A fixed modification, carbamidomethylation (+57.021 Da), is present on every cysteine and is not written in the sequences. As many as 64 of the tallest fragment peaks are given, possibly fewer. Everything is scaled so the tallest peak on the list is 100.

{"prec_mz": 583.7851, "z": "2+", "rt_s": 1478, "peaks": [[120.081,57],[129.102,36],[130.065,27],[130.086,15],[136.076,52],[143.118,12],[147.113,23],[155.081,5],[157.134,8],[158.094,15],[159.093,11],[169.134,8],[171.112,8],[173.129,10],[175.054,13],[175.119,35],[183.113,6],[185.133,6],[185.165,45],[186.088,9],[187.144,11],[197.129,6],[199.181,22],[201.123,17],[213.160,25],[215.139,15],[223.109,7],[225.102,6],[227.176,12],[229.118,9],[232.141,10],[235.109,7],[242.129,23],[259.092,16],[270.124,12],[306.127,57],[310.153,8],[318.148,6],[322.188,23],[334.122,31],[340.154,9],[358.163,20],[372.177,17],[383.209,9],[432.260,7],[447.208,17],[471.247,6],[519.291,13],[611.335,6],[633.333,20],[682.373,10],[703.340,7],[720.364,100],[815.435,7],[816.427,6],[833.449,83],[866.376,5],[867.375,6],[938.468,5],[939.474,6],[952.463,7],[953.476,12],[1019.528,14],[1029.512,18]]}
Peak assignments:
ion	m/z
y1-NH3	158.094
Imm-W	159.093
y1	175.119
y2	232.141
b2-CH4SO	270.124
a2	306.127
b2	334.122
b3-CH4SO	383.209
y4	432.260
b3	447.208
y5	519.291
y6	633.333
y7-NH3	703.340
y7	720.364
y8-H2O	815.435
y8-NH3	816.427
y8	833.449
y9	1019.528
Top hit: M[Oxidation]WLSNSSIGR (near certain, 99%)
Chemical formula: C49H79N15O16S
Monoisotopic mass: 1165.5550 Da
Precursor error: +0.6 ppm
Share of listed intensity explained: 40%
Cleavages seen: 8 of 9
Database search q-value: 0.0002

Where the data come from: Digestion: trypsin. Instrument used: Q Exactive HF. Fragmentation used: HCD.